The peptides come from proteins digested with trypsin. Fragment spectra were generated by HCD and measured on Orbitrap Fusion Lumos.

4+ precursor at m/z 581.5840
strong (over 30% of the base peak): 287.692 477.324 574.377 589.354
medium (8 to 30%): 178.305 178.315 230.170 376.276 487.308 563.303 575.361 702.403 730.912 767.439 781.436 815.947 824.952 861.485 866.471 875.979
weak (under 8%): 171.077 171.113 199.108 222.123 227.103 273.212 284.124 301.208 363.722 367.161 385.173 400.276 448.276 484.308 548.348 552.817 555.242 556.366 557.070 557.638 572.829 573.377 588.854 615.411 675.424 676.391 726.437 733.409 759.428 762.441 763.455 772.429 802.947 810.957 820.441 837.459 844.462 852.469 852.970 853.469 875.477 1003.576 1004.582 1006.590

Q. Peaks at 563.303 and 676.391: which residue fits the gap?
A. The residue mass of leucine or isoleucine (L/I) is 113.084, which matches the gap of 113.088.

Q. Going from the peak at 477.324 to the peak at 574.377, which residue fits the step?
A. The peaks are 97.053 apart, matching proline (P) with residue mass 97.053.

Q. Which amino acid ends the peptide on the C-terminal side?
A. Lysine (K)

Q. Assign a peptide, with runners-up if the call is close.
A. (tmt)-AFDLGSK(tmt)PEGTSTPTK(tmt)
Est. probability: 0.99

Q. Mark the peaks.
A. 376.28 (y1); 477.32 (y2); 574.38 (y3); 287.69 (y3 2+); 675.42 (y4); 301.21 (b1); 448.28 (b2); 563.30 (b3); 676.39 (b4); 733.41 (b5); 820.44 (b6); 589.35 (b7 2+); 702.40 (b9 2+); 730.91 (b10 2+); 781.44 (b11 2+); 824.95 (b12 2+); 875.48 (b13 2+); 556.37 (y3-H2O); 772.43 (b11-H2O 2+); 815.95 (b12-H2O 2+); 866.47 (b13-H2O 2+); 273.21 (a1); 171.11 (int. LG); 199.11 (int. TP); 227.10 (int. PE); 284.12 (int. PEG); 385.17 (int. PEGT); 230.17 (cleaved tag); 875.98 (b13 2+ M+1)